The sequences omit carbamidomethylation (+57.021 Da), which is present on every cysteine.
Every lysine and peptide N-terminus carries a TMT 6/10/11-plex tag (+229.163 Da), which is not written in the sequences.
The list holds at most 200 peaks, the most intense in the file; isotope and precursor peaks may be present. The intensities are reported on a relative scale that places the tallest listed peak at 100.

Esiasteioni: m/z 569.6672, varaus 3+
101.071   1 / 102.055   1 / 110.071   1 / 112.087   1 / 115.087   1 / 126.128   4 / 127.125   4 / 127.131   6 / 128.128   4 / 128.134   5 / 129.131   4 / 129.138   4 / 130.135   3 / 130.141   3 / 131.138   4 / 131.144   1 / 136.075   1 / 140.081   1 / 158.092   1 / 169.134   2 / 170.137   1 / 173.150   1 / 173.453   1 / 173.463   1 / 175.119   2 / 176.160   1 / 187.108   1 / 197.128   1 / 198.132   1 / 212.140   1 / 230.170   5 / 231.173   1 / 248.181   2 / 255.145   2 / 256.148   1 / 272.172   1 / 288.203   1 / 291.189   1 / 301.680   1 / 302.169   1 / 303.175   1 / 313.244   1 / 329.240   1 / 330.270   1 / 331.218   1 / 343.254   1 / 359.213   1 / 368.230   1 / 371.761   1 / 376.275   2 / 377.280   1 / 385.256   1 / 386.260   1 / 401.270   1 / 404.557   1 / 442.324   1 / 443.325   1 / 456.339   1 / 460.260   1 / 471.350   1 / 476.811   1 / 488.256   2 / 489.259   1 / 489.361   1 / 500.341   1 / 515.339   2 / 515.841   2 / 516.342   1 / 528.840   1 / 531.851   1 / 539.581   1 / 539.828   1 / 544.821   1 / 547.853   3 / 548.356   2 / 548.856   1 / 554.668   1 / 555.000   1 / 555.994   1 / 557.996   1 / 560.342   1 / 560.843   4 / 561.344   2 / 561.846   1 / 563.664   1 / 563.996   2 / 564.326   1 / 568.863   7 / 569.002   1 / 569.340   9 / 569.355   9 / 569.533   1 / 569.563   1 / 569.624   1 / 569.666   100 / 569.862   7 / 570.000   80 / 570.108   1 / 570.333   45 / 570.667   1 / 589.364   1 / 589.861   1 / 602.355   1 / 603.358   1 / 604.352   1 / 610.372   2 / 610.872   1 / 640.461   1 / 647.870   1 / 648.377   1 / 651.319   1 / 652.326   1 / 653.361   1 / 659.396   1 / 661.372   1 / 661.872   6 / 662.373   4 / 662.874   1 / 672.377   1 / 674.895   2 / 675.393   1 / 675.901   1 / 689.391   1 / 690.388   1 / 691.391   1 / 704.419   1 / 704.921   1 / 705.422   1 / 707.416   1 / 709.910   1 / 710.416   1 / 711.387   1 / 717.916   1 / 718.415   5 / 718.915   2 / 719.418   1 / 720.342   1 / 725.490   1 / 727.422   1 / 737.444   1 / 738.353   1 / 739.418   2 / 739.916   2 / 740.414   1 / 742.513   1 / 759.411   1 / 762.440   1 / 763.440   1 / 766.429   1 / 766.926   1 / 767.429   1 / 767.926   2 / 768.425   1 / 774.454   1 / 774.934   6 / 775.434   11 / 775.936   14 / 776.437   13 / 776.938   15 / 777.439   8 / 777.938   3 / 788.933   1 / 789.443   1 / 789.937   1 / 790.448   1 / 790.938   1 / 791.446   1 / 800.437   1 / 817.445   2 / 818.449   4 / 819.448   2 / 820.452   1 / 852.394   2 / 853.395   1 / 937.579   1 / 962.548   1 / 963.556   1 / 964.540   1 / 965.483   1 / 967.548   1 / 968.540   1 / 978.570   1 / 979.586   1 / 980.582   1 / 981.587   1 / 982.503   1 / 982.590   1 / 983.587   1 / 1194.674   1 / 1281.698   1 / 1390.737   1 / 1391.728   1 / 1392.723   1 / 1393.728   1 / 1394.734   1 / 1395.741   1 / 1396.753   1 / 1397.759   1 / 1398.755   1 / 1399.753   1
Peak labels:
175.119 y1
272.172 y2
385.256 y3
742.513 y4
371.761 y4^2
528.840 y7^2
610.372 y8^2
674.895 y9^2
359.213 b1
488.256 b2
651.319 b3
738.353 b4
852.394 b5
965.483 b6
661.872 b7^2
718.415 b8^2
158.092 y1-NH3
255.145 y2-NH3
368.230 y3-NH3
725.490 y4-NH3
476.811 y6-NH3^2
720.342 b4-H2O
653.361 b7-NH3^2
331.218 a1
460.260 a2
563.664 precursor-H2O^3
563.996 precursor-NH3^3
569.666 precursor^3
102.055 Imm-E
112.087 Imm-R-NH3
136.075 Imm-Y
230.170 cleaved tag
126.128 reporter ion
127.125 reporter ion
127.131 reporter ion
128.128 reporter ion
128.134 reporter ion
129.131 reporter ion
129.138 reporter ion
130.135 reporter ion
130.141 reporter ion
131.138 reporter ion
131.144 reporter ion
231.173 cleaved tag 13C
256.148 y2-NH3 13C
489.259 b2 13C
564.326 precursor-NH3^3 13C
570.000 precursor^3 13C
570.333 precursor^3 13C2
570.667 precursor^3 13C3
610.872 y8^2 13C
652.326 b3 13C
662.373 b7^2 13C
662.874 b7^2 13C2
675.393 y9^2 13C
675.901 y9^2 13C2
718.915 b8^2 13C
719.418 b8^2 13C2
853.395 b5 13C
Proposed sequence: EEYSNLKLPR
Assignment confidence: secure, 99%
PTMs: only the fixed ones
Bond coverage: 9 of 9
From protein: Attractin (ATRN, O75882)
Location: 332-341
Measured neutral mass: 1705.980 Da
Order taken from the database: none

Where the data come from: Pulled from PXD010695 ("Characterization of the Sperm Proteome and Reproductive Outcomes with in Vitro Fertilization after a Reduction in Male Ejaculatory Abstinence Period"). Derived from Homo sapiens. Recorded for this sample: material: sperm from semen; clinical group: normal. Proteolysis: trypsin. The instrument in this experiment was Orbitrap Fusion; ions were fragmented by HCD.